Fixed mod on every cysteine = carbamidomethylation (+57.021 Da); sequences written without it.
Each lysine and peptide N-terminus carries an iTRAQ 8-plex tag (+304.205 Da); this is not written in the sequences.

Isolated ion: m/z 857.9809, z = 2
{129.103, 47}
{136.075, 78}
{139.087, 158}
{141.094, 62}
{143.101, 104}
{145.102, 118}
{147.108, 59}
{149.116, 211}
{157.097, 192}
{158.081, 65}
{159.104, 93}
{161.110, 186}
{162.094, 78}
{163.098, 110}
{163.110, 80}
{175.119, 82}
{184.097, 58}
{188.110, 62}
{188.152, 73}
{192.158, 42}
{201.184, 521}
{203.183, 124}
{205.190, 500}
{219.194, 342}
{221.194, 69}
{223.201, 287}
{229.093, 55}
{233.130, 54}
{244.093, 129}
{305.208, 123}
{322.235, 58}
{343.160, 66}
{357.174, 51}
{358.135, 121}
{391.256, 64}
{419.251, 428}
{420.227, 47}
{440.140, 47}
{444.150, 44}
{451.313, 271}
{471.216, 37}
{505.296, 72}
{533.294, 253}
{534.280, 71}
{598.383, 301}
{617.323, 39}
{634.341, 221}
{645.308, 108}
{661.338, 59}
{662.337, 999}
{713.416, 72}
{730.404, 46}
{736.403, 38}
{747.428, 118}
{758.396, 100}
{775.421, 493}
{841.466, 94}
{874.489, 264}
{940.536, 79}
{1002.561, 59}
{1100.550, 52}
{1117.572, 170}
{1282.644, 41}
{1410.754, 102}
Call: NNEIVQDFK - 99%
Chemical formula: C62[13C]14H123N19[15N]2O23; Error: -2.3 ppm; Protein's organism: Phaeodactylum tricornutum; Residues whose order the peaks leave open: none
Annotated peaks: 244.093: NE internal; 305.208: cleaved tag; 343.160: VQD internal; 357.174: NEI internal; 391.256: a1; 419.251: b1; 451.313: y1; 505.296: a2; 533.294: b2; 598.383: y2; 634.341: a3; 645.308: b3-NH3; 662.337: b3; 713.416: y3; 747.428: a4; 758.396: b4-NH3; 775.421: b4; 841.466: y4; 874.489: b5; 940.536: y5; 1100.550: b7-NH3; 1117.572: b7

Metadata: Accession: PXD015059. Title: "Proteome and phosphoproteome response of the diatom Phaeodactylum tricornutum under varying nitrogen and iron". Sample species: Phaeodactylum tricornutum. Sample details: material: cells. Enzyme used for proteolysis: trypsin. Analysis was carried out on LTQ Orbitrap Velos.